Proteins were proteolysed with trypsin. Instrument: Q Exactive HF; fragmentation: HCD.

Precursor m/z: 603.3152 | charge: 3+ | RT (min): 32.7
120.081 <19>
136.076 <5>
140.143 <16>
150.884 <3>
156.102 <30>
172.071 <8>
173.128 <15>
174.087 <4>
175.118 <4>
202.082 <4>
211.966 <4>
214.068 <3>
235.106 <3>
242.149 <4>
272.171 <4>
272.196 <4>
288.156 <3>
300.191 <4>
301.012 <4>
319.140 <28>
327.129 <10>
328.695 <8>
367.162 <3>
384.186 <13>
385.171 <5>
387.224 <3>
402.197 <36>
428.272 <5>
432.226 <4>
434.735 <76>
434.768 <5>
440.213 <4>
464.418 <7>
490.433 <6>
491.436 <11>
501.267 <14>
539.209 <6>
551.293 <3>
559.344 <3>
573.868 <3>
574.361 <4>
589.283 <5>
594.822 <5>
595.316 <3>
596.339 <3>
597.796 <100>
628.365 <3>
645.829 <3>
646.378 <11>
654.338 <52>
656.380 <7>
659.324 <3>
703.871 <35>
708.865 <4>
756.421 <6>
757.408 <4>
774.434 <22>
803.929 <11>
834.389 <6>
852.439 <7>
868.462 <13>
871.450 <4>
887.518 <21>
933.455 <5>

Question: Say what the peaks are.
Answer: 175.118: y1; 272.171: y2; 428.272: y3; 656.380: y5; 328.695: y5 2+; 868.462: y7; 434.735: y7 2+; 597.796: y11 2+; 654.338: y12 2+; 703.871: y13 2+; 803.929: y14 2+; 202.082: b2; 402.197: b3; 501.267: b4; 589.283: y11-NH3 2+; 645.829: y12-NH3 2+; 384.186: b3-H2O; 385.171: b3-NH3; 596.339: b5-H2O; 174.087: a2; 272.196: K[Lactyl]V-CO internal; 288.156: SK[Lactyl] internal; 300.191: K[Lactyl]V internal; 327.129: PGGD internal; 387.224: SK[Lactyl]V internal; 539.209: PGGDPD internal

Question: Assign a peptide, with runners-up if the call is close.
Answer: {"NSK[Lactyl]VLPGGDPDVERPR": "90%"}

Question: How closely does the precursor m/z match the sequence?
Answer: The error is +0.7 ppm relative to the theoretical m/z of 603.3148.